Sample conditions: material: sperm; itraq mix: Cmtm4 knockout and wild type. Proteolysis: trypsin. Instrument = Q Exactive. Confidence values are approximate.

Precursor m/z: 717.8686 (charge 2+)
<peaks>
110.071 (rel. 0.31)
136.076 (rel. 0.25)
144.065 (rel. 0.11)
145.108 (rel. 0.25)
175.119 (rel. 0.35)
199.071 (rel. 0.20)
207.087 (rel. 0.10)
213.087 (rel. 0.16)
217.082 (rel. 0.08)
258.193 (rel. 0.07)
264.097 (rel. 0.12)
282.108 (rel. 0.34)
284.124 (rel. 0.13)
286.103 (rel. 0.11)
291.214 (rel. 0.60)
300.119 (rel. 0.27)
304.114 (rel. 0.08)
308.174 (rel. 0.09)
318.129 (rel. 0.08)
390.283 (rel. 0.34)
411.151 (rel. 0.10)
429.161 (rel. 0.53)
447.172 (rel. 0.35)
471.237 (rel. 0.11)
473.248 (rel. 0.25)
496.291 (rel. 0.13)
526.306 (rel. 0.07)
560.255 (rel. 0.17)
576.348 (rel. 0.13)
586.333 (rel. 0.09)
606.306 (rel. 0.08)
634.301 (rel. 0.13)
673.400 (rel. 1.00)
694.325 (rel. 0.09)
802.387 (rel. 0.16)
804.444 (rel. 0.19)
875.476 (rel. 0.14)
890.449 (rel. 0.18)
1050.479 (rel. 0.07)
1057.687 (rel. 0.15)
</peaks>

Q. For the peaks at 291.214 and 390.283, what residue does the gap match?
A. A difference of 99.069 is observed; it matches valine (V), residue mass 99.068.

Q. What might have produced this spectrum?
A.
1) [Acetyl]-TSSEIAMPGEVK[iTRAQ4plex] [99%]

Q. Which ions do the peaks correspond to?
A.
  144.065 b1
  145.108 intact tag
  199.071 internal SE-H2O
  213.087 b2-H2O
  217.082 internal SE
  284.124 internal PGE
  286.103 internal SSE-H2O
  291.214 y1
  300.119 b3-H2O
  304.114 internal SSE
  318.129 b3
  390.283 y2
  429.161 b4-H2O
  447.172 b4
  560.255 b5
  576.348 y4
  673.400 y5
  804.444 y6
  875.476 y7

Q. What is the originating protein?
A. Retinal dehydrogenase 2 (Aldh1a2, Q62148), residues 2 to 13; it is shared, with other genes numbering 1.